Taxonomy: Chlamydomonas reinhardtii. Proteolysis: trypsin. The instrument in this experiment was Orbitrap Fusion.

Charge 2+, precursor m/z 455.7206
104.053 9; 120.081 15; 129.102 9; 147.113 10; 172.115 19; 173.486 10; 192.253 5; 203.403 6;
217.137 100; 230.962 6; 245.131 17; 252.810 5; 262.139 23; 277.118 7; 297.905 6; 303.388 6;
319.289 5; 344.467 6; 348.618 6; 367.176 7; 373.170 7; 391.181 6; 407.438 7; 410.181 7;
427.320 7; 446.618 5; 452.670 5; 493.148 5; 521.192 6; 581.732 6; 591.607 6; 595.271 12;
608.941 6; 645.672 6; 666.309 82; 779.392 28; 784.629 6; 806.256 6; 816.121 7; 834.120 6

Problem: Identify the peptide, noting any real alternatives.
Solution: MLAGFEDK, 99%

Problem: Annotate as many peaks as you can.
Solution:
imm. M 104.05
imm. F 120.08
y1-H2O+ 129.10
y1+ 147.11
a2+ 217.14
b2+ 245.13
y2+ 262.14
int(FE) 277.12
y3-H2O+ 373.17
y3+ 391.18
y5+ 595.27
y6+ 666.31
y7+ 779.39

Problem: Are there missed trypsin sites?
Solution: Zero missed sites.